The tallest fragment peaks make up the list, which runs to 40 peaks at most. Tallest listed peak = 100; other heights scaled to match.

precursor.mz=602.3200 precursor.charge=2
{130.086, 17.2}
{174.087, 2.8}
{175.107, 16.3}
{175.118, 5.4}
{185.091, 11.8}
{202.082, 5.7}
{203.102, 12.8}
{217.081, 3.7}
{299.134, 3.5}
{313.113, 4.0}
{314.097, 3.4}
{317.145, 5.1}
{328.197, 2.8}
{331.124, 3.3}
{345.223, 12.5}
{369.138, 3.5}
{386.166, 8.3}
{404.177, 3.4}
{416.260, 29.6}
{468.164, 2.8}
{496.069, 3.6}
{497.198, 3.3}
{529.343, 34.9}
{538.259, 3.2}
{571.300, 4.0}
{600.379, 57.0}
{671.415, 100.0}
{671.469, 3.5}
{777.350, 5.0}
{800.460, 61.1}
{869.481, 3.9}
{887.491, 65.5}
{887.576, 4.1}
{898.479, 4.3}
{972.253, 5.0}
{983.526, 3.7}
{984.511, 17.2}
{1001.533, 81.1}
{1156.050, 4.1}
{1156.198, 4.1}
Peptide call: TTNSEAALAAVR
Assignment confidence: high, 99%
Mods: none | Error: -0.1 ppm | Explained intensity: 89% | Cleavages seen: 9 of 11 | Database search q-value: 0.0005 | Organism: Spironucleus salmonicida | Precursor neutral mass: 1202.625 Da | Residues the ladder does not order: A10-V11
Labelled peaks: {"174.087": "int(NS-CO)", "175.107": "a2", "175.118": "y1", "185.091": "b2-H2O", "202.082": "int(NS)", "203.102": "b2", "217.081": "int(SE)", "299.134": "b3-H2O", "313.113": "int(NSE-H2O)", "317.145": "b3", "328.197": "y3-NH3", "331.124": "int(NSE)", "345.223": "y3", "386.166": "b4-H2O", "404.177": "b4", "416.260": "y4", "529.343": "y5", "600.379": "y6", "671.415": "y7", "800.460": "y8", "869.481": "y9-H2O", "887.491": "y9", "983.526": "y10-H2O", "984.511": "y10-NH3", "1001.533": "y10"}

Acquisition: The sample originates from Spironucleus salmonicida. Conditions of this sample: extract: native anti-HA co-immunoprecipitation eluate. Proteolysis was carried out with trypsin. Note that the instrument was Orbitrap Fusion Lumos.